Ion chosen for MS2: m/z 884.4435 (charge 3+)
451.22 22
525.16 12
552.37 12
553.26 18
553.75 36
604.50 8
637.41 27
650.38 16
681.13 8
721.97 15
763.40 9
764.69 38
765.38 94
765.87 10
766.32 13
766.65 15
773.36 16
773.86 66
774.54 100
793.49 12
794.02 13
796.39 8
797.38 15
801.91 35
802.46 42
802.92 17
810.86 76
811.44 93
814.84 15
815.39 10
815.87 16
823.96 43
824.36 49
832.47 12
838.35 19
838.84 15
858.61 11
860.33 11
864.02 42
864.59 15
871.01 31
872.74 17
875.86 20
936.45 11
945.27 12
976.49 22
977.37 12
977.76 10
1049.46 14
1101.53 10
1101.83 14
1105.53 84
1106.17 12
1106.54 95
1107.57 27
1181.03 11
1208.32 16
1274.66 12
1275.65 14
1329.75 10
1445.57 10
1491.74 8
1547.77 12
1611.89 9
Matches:
* [TMTpro]-GQC[Carbamidomethyl]LNVEPAGNTGPADEGEK[TMTpro], probability 0.99
Calculated monoisotopic mass: 2650.3154 Da; Share of listed intensity explained: 26%; From protein: Penicillin amidase (KY5_3385c, A0A291QA90); Organism: Streptomyces formicae; Measured neutral mass: 2650.309 Da; Order taken from the database: G1-C3, N5-V6, P8-N11, P14-E17, G18-E19
Interpreted peaks:
451.22 22 y1
525.16 12 ?
552.37 12 ?
553.26 18 ?
553.75 36 ?
604.50 8 y9(2+)
637.41 27 y3
650.38 16 b3
681.13 8 ?
721.97 15 ?
763.40 9 b4
764.69 38 ?
765.38 94 ?
765.87 10 ?
766.32 13 ?
766.65 15 ?
773.36 16 b12(2+)
773.86 66 ?
774.54 100 ?
793.49 12 ?
794.02 13 ?
796.39 8 ?
797.38 15 ?
801.91 35 b13(2+)
802.46 42 ?
802.92 17 ?
810.86 76 ?
811.44 93 ?
814.84 15 ?
815.39 10 ?
815.87 16 ?
823.96 43 ?
824.36 49 ?
832.47 12 ?
838.35 19 y14(2+)
838.84 15 ?
858.61 11 ?
860.33 11 ?
864.02 42 ?
864.59 15 ?
871.01 31 ?
872.74 17 ?
875.86 20 ?
936.45 11 ?
945.27 12 y16(2+)
976.49 22 b6
977.37 12 b6 13C
977.76 10 ?
1049.46 14 y7
1101.53 10 ?
1101.83 14 ?
1105.53 84 b7
1106.17 12 ?
1106.54 95 y8
1107.57 27 y8 13C
1181.03 11 ?
1208.32 16 ?
1274.66 12 ?
1275.65 14 ?
1329.75 10 ?
1445.57 10 ?
1491.74 8 ?
1547.77 12 ?
1611.89 9 ?

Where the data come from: Species: Streptomyces formicae. Digest: trypsin. The fragmentation method was CID, and the measurements were made on Orbitrap Eclipse. Fragment masses are of low resolution, good to about 0.5 m/z.